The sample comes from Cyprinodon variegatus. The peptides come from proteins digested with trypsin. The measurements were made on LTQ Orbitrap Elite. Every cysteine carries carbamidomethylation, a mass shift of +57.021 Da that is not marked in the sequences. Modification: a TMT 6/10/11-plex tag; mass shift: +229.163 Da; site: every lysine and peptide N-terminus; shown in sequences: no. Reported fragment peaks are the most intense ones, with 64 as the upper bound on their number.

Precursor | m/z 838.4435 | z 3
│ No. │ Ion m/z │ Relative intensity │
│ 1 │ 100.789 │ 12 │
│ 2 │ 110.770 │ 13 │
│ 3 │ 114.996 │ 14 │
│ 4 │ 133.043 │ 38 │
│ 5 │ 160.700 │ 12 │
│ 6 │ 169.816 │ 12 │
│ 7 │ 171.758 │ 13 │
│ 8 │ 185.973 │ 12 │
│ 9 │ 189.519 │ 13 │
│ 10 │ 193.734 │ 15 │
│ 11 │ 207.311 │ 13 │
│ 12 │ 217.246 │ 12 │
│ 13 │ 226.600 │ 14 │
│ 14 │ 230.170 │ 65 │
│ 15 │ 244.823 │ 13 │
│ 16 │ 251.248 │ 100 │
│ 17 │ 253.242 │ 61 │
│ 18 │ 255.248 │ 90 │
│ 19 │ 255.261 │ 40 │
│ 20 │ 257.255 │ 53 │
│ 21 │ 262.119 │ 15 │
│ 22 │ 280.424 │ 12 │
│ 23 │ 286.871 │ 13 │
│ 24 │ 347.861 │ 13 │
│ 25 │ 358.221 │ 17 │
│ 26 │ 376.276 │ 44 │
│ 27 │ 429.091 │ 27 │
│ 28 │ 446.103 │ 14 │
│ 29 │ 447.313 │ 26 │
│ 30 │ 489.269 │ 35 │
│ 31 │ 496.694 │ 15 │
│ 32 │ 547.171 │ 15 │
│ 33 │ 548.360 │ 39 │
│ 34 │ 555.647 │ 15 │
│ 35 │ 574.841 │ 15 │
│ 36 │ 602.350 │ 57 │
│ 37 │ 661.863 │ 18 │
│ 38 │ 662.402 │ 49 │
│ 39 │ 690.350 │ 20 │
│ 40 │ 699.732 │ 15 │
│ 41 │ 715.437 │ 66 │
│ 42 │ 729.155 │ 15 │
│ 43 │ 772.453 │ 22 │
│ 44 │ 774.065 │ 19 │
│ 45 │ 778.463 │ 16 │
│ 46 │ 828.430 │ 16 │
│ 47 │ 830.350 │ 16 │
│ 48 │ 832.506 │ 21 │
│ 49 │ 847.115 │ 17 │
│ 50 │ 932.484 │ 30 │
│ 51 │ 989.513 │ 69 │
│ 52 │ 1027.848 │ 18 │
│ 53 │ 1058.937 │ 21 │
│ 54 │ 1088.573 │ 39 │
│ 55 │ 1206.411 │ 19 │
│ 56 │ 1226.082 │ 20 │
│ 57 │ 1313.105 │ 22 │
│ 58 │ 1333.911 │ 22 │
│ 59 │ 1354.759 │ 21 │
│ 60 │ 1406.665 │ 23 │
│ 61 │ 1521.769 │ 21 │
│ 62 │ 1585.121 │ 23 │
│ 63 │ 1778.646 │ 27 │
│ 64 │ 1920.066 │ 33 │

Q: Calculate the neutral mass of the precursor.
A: With 1.00728 as the proton mass, (m/z − 1.00728) × 3 = 2512.309 Da.

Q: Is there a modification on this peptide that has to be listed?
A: The answer is no.

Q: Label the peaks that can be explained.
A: 376.276 -> y(1) | 447.313 -> y(2) | 548.360 -> y(3) | 662.402 -> y(4) | 832.506 -> y(6) | 489.269 -> b(2) | 602.350 -> b(3) | 715.437 -> b(4) | 772.453 -> b(5) | 932.484 -> b(6) | 989.513 -> b(7) | 1088.573 -> b(8) | 1406.665 -> b(11) | 262.119 -> int(GFG) | 133.043 -> imm(C(cam)) | 230.170 -> intact tag

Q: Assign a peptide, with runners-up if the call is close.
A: VCLLGCGVCTGFGAAVNTAK
Posterior probability: 99%

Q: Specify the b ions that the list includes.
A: b2, b3, b4, b5, b6, b7, b8 and b11.

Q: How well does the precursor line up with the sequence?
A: Expected m/z 838.4408; deviation +3.2 ppm.

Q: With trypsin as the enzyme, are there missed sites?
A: No, none.

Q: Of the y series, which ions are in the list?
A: y1, y2, y3, y4 and y6.